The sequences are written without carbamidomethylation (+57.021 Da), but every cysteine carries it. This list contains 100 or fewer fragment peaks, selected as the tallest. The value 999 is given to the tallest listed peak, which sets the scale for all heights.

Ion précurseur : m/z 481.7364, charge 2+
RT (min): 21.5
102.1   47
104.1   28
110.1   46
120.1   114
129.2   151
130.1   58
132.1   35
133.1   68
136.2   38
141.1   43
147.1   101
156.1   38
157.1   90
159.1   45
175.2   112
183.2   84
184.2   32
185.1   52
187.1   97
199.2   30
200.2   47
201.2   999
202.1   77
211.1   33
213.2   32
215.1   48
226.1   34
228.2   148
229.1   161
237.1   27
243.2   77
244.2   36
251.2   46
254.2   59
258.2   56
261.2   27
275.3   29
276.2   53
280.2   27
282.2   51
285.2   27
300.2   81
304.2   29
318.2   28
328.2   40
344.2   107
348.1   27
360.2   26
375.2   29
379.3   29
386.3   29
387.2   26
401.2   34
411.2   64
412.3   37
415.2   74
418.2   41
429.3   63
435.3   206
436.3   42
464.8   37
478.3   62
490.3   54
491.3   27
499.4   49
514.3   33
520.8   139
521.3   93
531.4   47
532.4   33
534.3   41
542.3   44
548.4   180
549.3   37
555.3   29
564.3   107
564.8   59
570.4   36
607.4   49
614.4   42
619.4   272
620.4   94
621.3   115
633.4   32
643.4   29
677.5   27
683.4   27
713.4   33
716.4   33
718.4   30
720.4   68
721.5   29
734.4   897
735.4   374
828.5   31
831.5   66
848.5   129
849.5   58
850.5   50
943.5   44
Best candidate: DIDAIMER
Chance of being right: 99%
Mods: none
Elemental formula: C39H67N11O15S
Mass error: +4.5 ppm
Cleavages seen: 6 of 7
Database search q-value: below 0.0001
From protein: Protoheme IX farnesyltransferase (ctaB, A9A606)
Position in protein: 73-80
Taxon: Nitrosopumilus maritimus
Measured neutral mass: 961.458 Da
Stretches of unproven order: D1-I2
Annotation:
104.1: M immonium
157.1: y1-H2O
175.2: y1
201.2: a2
211.1: b2-H2O
229.1: b2
304.2: y2
344.2: b3
415.2: b4
418.2: y3-NH3
435.3: y3
436.3: y3 isotope
548.4: y4
549.3: y4 isotope
619.4: y5
620.4: y5 isotope
716.4: y6-H2O
734.4: y6
735.4: y6 isotope

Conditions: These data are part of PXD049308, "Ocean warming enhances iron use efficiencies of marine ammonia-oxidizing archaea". The origin of the sample is Nitrosopumilus maritimus SCM1. Recorded for this sample: strain: SCM1; material: whole cells; medium: trace metal clean medium with 1 mM ammonia. Digestion enzyme: trypsin. Spectrometer: Orbitrap Fusion. Fragments were measured at unit resolution, so match them within 0.5 m/z.